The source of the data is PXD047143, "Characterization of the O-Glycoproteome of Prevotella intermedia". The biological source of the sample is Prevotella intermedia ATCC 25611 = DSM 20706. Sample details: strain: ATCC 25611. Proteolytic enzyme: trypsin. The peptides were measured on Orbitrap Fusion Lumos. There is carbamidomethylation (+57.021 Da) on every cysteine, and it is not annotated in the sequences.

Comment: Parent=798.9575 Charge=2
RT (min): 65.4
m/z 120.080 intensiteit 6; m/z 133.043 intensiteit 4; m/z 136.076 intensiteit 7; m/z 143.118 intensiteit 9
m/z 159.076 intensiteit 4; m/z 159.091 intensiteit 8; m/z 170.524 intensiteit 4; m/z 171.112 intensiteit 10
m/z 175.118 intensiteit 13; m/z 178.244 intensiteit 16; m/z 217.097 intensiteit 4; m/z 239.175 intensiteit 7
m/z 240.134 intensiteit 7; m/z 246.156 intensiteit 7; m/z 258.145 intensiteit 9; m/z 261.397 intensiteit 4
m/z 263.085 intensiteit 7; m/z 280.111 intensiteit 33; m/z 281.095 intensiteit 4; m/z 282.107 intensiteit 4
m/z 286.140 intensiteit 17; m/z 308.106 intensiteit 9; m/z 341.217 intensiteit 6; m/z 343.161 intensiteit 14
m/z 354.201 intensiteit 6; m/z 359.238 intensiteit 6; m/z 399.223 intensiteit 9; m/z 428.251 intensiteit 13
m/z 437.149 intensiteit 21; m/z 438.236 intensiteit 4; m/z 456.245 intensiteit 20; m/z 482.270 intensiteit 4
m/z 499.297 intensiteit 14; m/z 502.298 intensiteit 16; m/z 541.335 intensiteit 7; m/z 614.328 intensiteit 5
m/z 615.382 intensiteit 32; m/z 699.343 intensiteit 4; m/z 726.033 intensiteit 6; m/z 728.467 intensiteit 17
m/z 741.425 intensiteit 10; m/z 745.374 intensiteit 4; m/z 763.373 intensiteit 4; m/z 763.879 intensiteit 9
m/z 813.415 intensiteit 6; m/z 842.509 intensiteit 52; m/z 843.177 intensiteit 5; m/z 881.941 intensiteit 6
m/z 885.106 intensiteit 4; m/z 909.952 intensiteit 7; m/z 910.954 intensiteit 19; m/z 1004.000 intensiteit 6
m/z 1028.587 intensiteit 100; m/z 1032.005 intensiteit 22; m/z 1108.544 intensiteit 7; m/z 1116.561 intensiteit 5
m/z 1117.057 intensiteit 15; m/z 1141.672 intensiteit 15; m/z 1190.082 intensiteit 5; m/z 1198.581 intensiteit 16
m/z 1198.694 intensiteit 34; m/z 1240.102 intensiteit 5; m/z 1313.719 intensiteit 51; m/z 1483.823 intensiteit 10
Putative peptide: IGIDGLWNILE(+14.02)IAR
Certainty: strong, 90%
PTMs: methylation on E11
Molecular formula: C74H121N19O20
Calculated mass: 1595.9035 Da
Error: -1.9 ppm
Matched intensity: 57%
Neutral mass: 1595.900 Da
Interpreted peaks:
- y1, 175.12
- y2, 246.16
- y3, 359.24
- y4, 502.30
- y5, 615.38
- y6, 728.47
- y7, 842.51
- y8, 1028.59
- y9, 1141.67
- y10, 1198.69
- y11, 1313.72
- y13, 1483.82
- b2, 171.11
- b4, 399.22
- b5, 456.25
- b5-H2O, 438.24
- a2, 143.12
- a5, 428.25
- internal GID, 286.14
- internal NIL, 341.22
- internal GIDG, 343.16
- immonium W, 159.09